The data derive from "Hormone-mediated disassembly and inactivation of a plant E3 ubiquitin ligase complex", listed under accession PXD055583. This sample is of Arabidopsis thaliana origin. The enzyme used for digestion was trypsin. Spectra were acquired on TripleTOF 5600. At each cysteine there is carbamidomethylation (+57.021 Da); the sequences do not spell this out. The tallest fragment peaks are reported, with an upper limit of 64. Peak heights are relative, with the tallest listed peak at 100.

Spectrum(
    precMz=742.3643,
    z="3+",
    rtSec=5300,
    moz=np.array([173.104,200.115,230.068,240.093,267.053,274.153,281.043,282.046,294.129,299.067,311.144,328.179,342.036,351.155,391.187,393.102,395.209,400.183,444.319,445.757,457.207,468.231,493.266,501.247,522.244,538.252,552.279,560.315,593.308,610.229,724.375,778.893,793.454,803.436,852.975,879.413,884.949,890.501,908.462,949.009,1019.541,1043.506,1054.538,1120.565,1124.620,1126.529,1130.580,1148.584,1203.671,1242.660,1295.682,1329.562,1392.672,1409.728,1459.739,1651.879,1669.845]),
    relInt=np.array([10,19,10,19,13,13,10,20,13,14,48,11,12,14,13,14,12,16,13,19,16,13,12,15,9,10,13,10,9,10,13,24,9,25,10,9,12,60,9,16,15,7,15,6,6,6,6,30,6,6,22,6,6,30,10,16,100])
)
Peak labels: y4 at 552.279, y6 +LK at 793.454, y7 +P at 890.501, y7 2+ at 445.757, y8 +E at 1019.541, y9 +E at 1148.584, y10 +F at 1295.682, y11 +N at 1409.728, y13 +LM(ox) at 1669.845, y14 2+ +V at 884.949, b4 at 457.207, y9-H2O at 1130.580, y11-NH3 at 1392.672, b5-H2O at 538.252
Best hit: EAQQVLM(ox)NFEEPLKDYVR, probability 0.90
Mods: oxidation on M7; Chemical formula: C98H153N25O32S; Theoretical neutral mass: 2224.0834 Da; Precursor mass error: -5.5 ppm; Matched intensity: 38%; Cleavages seen: 9 of 17; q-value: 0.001; Measured neutral mass: 2224.071 Da